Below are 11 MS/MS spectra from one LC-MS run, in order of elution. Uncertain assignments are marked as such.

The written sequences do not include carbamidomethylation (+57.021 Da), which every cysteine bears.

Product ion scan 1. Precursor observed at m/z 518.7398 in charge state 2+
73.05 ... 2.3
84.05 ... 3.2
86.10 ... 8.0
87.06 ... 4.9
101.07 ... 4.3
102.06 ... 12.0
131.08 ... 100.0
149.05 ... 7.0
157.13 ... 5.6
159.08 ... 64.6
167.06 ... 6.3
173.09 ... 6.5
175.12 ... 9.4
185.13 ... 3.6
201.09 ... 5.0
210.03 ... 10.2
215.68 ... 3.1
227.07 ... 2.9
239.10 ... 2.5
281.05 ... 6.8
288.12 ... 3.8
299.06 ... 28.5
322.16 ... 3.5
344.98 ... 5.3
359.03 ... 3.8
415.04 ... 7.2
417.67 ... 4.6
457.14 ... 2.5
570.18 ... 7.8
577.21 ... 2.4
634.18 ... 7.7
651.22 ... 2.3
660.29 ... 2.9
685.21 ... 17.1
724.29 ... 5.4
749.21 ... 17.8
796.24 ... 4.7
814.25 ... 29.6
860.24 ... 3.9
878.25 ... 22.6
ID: IAQSAM[+15.9949]EDR (prob. 90%)
Source protein: Uncharacterized protein (Esi_0479_0011, D7G2I8) | Protein's organism: Ectocarpus siliculosus
Peak labels: 84.05 = E-H2O immonium, 86.10 = L/I immonium, 101.07 = Q immonium, 102.06 = E immonium, 157.13 = a2, 175.12 = y1, 185.13 = b2, 417.67 = y7-H2O++, 660.29 = y6-CH4SO, 724.29 = y6

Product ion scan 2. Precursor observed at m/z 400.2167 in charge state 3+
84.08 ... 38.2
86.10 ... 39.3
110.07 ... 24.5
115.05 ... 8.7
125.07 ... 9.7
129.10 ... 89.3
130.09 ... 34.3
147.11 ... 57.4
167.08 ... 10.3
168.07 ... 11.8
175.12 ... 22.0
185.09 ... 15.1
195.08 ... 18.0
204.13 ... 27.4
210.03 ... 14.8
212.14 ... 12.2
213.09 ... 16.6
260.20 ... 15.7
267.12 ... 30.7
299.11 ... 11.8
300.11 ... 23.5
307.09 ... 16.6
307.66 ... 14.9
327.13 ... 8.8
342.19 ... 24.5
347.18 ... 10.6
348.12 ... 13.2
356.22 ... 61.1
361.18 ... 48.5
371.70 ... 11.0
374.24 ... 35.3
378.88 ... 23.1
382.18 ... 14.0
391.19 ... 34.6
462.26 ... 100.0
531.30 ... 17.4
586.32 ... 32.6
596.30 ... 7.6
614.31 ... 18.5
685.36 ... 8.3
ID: M[+15.9949]KPDVPRSPR (prob. 90%)
Source protein: Uncharacterized protein (Esi_0176_0063, D8LGT3) | Protein's organism: Ectocarpus siliculosus
Peak labels: 84.08 = K-NH3 immonium, 175.12 = y1, 212.14 = b2-CH4SO, 356.22 = y6++, 378.88 = prec-CH4SO+++, 462.26 = y8++

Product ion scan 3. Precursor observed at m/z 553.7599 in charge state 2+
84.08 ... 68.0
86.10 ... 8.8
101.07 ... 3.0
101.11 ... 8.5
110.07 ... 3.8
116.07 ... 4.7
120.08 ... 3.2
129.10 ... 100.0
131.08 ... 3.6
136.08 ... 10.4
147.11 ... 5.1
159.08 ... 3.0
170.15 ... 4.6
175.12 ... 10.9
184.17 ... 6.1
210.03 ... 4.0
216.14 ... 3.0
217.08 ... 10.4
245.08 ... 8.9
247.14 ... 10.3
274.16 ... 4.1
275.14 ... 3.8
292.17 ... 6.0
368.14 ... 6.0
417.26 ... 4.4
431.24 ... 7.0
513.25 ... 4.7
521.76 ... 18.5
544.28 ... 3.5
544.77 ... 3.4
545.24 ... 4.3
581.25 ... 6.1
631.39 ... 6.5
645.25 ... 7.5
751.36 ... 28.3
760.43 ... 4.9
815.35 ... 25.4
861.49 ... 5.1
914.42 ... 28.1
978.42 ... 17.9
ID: KYGLYM[+15.9949]CR (prob. 99%)
Source protein: Similar to ribosomal protein S29 (Esi_0134_0071, D7FJK2) | Protein's organism: Ectocarpus siliculosus
Peak labels: 84.08 = K-NH3 immonium, 86.10 = L/I immonium, 101.11 = a1, 136.08 = Y immonium, 175.12 = y1, 274.16 = b2-H2O, 275.14 = b2-NH3, 292.17 = b2, 521.76 = prec-CH4SO++, 545.24 = prec-NH3++, 581.25 = y4-CH4SO, 645.25 = y4, 751.36 = y6-CH4SO, 815.35 = y6, 914.42 = y7-CH4SO, 978.42 = y7

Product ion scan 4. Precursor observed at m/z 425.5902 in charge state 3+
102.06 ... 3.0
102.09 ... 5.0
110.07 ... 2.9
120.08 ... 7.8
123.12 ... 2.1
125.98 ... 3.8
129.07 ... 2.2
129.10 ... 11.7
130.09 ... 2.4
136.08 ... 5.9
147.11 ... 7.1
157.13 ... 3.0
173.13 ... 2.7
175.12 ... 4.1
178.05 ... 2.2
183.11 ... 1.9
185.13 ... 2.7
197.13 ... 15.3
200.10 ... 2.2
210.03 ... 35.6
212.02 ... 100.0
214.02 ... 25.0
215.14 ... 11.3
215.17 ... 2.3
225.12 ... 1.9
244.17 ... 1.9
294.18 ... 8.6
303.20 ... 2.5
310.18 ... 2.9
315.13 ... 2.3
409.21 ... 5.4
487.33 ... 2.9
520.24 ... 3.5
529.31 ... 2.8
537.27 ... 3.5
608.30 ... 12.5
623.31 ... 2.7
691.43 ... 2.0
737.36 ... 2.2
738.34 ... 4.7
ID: KALAAEGFAIKR (prob. 90%)
Source protein: Magnesium-protoporphyrin IX methyltransferase, putative chloroplast (PPMT, D7FQ20) | Protein's organism: Ectocarpus siliculosus
Peak labels: 102.06 = E immonium, 120.08 = F immonium, 175.12 = y1, 183.11 = b2-NH3, 244.17 = y4++, 487.33 = y4, 529.31 = y10-H2O++, 691.43 = y6

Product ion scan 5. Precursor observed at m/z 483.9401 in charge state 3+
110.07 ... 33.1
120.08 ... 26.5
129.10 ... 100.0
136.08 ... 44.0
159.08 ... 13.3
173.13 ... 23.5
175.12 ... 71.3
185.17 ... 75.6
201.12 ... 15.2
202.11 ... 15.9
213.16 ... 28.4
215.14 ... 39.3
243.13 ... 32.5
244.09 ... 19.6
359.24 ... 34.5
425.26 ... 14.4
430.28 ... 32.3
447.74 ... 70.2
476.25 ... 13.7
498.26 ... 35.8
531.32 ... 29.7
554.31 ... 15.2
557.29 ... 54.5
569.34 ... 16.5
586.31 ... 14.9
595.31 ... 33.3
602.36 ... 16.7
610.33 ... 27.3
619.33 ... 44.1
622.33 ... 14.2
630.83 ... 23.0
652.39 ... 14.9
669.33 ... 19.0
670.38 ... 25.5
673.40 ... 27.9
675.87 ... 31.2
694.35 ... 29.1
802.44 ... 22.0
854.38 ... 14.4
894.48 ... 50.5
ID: VLEITPKDIHER (prob. 99%)
Source protein: Fructose-1,6-bisphosphatase, cytosolic (Esi_0142_0023, D7FK80) | Protein's organism: Ectocarpus siliculosus
Peak labels: 110.07 = H immonium, 175.12 = y1, 185.17 = a2, 213.16 = b2, 447.74 = y7++, 498.26 = y8++, 554.31 = y4, 610.33 = y10-H2O++, 619.33 = y10++, 669.33 = y5, 675.87 = y11++, 894.48 = y7

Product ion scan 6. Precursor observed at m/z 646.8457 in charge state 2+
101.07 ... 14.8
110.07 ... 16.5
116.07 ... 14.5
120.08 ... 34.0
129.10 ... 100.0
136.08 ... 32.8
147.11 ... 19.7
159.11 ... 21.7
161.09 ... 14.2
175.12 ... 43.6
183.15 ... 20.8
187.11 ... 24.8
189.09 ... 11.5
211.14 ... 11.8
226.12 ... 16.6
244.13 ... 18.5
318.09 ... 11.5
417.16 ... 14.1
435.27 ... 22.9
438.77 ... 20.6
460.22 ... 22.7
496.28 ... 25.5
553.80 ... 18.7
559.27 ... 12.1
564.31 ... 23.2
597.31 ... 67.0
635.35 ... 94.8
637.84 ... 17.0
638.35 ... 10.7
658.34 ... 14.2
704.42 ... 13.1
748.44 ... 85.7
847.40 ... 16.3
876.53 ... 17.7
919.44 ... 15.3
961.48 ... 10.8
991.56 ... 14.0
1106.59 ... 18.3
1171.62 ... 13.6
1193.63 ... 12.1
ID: VSDDKLAEFIR (prob. 99%)
Source protein: Uncharacterized protein (Esi_0002_0150, D7FQ44) | Protein's organism: Ectocarpus siliculosus
Peak labels: 120.08 = F immonium, 159.11 = a2, 175.12 = y1, 187.11 = b2, 244.13 = DK internal, 417.16 = b4, 435.27 = y3, 438.77 = y7++, 496.28 = y8++, 553.80 = y9++, 564.31 = y4, 597.31 = y10++, 635.35 = y5, 637.84 = prec-H2O++, 658.34 = b6, 748.44 = y6, 876.53 = y7, 991.56 = y8, 1106.59 = y9, 1193.63 = y10

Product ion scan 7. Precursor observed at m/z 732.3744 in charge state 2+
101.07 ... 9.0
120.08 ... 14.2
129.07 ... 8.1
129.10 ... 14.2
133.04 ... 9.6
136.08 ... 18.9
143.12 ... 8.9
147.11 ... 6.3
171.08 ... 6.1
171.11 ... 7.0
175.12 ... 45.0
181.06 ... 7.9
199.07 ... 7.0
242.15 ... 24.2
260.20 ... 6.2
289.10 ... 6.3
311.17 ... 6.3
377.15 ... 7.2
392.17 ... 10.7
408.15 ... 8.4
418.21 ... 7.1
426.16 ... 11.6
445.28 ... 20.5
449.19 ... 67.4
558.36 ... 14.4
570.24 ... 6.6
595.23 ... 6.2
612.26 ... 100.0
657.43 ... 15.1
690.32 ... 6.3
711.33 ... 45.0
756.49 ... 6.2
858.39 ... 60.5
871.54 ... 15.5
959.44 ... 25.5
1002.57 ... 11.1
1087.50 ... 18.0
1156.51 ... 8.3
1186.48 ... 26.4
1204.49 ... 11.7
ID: ESGSTMDVVIGQLK (prob. 90%)
Source protein: glyceraldehyde-3-phosphate dehydrogenase (phosphorylating) (TPI/GAP, D7FP79) | Protein's organism: Ectocarpus siliculosus
Peak labels: 101.07 = Q immonium, 129.10 = y1-H2O, 147.11 = y1, 199.07 = b2-H2O, 260.20 = y2, 445.28 = y4, 558.36 = y5, 657.43 = y6, 756.49 = y7, 1002.57 = y9

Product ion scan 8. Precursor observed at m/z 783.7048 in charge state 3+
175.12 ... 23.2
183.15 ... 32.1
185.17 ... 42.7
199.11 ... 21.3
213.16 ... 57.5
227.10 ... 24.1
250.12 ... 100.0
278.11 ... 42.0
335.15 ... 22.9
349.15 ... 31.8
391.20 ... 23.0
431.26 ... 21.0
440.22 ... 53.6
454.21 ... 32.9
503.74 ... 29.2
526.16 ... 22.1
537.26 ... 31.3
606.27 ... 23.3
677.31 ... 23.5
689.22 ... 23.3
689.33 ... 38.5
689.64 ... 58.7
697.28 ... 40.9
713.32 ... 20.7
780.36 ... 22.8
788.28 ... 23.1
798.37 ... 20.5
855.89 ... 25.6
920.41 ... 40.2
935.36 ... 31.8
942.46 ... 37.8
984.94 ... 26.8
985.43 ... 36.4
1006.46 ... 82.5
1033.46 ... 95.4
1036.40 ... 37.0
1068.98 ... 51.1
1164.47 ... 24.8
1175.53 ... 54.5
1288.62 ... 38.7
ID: VLAPEEDEISGDEAFTREWR (prob. 90%)
Source protein: Condensation domain-containing protein (Esi_0008_0226, D7G762) | Protein's organism: Ectocarpus siliculosus
Peak labels: 175.12 = y1, 185.17 = a2, 213.16 = b2, 677.31 = y11++, 798.37 = y13++, 855.89 = y14++, 920.41 = y15++, 984.94 = y16++, 985.43 = y16++ isotope, 1033.46 = y17++, 1068.98 = y18++
Further peaks fit a co-eluting peptide: NREHCPIVNLDKLWSM[+15.9949]LPEGTM[+15.9949]EQAK [z=4] - 537.26 = b4, 697.28 = b5, 780.36 = y7, 1006.46 = y9

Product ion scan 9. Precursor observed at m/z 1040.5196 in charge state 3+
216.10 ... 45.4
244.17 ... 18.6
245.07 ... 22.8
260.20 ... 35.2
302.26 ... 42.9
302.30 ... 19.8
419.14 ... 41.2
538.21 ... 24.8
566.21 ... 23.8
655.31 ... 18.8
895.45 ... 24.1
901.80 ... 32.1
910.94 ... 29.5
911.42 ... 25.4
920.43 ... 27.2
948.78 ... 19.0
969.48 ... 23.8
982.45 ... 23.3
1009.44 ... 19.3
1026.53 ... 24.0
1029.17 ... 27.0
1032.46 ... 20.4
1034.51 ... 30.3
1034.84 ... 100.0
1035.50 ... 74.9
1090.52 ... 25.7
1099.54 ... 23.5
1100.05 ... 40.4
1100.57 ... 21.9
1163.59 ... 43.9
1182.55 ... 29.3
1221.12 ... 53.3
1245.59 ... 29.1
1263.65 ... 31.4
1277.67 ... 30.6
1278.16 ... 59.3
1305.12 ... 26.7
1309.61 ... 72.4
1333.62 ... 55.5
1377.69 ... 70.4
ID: SSEDFIDKFLTETTKNFEENKENILK (prob. 90%)
Source protein: ATP synthase subunit b, chloroplastic (atpG, D1J794) | Protein's organism: Ectocarpus siliculosus
Peak labels: 244.17 = y4++, 260.20 = y2, 419.14 = b4, 538.21 = a5, 566.21 = b5, 920.43 = b16-NH3++, 969.48 = y16++, 1034.51 = prec-H2O+++, 1034.84 = prec-NH3+++, 1182.55 = b10, 1221.12 = y20++, 1263.65 = y10, 1277.67 = y21++, 1377.69 = y11

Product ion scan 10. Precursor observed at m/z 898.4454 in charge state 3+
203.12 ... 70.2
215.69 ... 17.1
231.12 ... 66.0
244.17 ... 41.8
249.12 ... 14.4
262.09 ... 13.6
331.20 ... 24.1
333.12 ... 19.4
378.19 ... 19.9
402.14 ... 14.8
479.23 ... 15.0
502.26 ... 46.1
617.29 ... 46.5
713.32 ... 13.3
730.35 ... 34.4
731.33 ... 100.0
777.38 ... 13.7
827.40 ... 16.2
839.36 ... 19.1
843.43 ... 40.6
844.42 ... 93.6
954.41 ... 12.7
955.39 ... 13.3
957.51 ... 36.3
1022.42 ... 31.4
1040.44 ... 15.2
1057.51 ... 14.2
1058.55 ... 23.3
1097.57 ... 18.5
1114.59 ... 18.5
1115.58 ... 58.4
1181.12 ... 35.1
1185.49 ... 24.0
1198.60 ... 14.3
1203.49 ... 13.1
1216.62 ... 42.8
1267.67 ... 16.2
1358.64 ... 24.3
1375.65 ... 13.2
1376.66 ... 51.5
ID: NAM[+15.9949]PAFGGRLSEPDIEDVANFVLSK (prob. 60%)
Peak labels: 333.12 = b3, 730.35 = b14++, 957.51 = y17-H2O++, 1181.12 = y22++

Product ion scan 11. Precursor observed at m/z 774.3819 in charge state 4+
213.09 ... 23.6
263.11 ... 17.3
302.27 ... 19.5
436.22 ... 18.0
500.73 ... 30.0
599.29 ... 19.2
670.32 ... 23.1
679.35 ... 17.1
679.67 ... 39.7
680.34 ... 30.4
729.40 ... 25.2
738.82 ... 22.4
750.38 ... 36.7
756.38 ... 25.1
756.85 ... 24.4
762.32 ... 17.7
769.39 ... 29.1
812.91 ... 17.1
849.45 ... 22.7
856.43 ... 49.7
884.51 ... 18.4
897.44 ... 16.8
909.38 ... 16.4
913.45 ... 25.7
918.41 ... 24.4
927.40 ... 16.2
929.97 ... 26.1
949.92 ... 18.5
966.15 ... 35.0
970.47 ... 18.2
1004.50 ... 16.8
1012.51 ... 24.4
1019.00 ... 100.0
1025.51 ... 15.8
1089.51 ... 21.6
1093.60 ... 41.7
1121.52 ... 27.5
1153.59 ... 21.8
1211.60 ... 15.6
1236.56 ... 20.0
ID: QVM[+15.9949]REDAATAFFSLTQAAQYVAGDFRGK (prob. 90%)
Source protein: Uncharacterized protein (Esi_0016_0133, D7FLL6) | Protein's organism: Ectocarpus siliculosus
Peak labels: 500.73 = b9-H2O++, 679.35 = y6, 750.38 = y7, 756.38 = y14++, 812.91 = y15++, 849.45 = y8, 856.43 = y16++, 929.97 = y17++, 1012.51 = y9, 1089.51 = b10, 1211.60 = y11, 1236.56 = b11

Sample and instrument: The material is from Ectocarpus siliculosus. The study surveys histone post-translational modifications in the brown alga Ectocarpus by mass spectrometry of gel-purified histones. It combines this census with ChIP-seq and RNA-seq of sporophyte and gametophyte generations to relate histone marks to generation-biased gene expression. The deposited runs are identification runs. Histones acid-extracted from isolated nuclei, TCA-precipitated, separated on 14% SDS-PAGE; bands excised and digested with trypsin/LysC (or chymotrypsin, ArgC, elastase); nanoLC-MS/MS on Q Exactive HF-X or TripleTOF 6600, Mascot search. Conditions of this sample: strain: Ec32; material: histones from isolated nuclei; extract: acid-extracted histones, SDS-PAGE gel band, protease digest. The peptides come from proteins digested with trypsin. Run on Q Exactive HF-X, fragmented with HCD.